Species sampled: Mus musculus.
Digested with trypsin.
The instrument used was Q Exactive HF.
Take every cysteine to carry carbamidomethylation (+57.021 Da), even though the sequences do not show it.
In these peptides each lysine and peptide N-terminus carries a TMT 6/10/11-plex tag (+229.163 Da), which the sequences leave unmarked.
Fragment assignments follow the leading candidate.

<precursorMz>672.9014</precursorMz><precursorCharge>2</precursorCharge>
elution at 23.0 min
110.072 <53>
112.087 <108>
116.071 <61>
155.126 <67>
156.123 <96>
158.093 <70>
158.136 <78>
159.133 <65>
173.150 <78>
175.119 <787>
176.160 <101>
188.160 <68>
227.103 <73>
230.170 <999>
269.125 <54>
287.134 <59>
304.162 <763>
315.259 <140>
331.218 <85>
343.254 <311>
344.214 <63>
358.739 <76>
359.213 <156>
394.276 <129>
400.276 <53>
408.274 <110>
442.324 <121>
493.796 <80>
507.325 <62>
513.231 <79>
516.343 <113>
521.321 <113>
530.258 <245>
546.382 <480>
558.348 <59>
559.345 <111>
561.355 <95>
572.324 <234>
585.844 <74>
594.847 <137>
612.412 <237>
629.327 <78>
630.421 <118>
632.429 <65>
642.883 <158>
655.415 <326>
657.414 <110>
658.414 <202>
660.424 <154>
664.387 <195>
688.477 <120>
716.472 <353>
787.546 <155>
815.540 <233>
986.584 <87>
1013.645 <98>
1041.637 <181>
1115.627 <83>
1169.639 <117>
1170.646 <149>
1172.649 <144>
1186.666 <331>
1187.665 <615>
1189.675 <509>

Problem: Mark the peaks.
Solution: [(175.119, "y1 +R"), (304.162, "y2 +E"), (530.258, "y4 +PE"), (629.327, "y5 +V"), (986.584, "y6 +K"), (493.796, "y6(2+)"), (359.213, "b1 +E"), (716.472, "b2 +K"), (815.540, "b3 +V"), (1041.637, "b5 +PE"), (521.321, "b5(2+)"), (585.844, "b6(2+) +E"), (158.093, "y1-NH3"), (287.134, "y2-NH3"), (513.231, "y4-NH3"), (331.218, "a1"), (688.477, "a2"), (787.546, "a3"), (1013.645, "a5"), (664.387, "precursor-NH3(2+)"), (112.087, "imm. R-NH3"), (230.170, "intact tag")]

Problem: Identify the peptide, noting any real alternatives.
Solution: EKVPEER - 98%

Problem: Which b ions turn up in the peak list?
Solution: b1, b2, b3, b5 and b6.

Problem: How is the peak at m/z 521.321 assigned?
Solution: Ion b5(2+) is the peak at m/z 521.321: the first 5 residues (EKVPE), charge 2+.

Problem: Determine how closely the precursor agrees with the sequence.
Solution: The mass error is +5.0 ppm, as the calculated m/z is 672.8980.